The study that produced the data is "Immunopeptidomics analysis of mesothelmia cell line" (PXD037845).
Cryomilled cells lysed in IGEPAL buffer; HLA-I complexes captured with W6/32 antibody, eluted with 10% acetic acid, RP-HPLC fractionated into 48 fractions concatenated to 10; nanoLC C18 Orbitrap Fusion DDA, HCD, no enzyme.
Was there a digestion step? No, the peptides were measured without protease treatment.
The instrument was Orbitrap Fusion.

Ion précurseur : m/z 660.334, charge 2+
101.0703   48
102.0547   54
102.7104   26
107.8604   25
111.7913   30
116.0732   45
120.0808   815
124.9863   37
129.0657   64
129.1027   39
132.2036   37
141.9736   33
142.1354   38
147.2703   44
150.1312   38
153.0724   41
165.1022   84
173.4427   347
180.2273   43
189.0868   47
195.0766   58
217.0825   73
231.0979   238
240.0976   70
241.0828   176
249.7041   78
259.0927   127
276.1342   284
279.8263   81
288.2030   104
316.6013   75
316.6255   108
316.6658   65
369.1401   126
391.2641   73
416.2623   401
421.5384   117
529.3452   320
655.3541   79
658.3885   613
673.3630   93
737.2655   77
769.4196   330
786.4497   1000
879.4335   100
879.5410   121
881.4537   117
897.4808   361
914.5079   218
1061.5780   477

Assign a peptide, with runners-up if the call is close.
EEFQQEIQRL (99%)

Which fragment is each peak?
288.2030 y2, 416.2623 y3, 529.3452 y4, 658.3885 y5, 786.4497 y6, 914.5079 y7, 1061.5780 y8, 259.0927 b2, 769.4196 y6-NH3, 897.4808 y7-NH3, 241.0828 b2-H2O, 102.0547 a1, 231.0979 a2, 276.1342 int(FQ), 101.0703 imm. Q, 120.0808 imm. F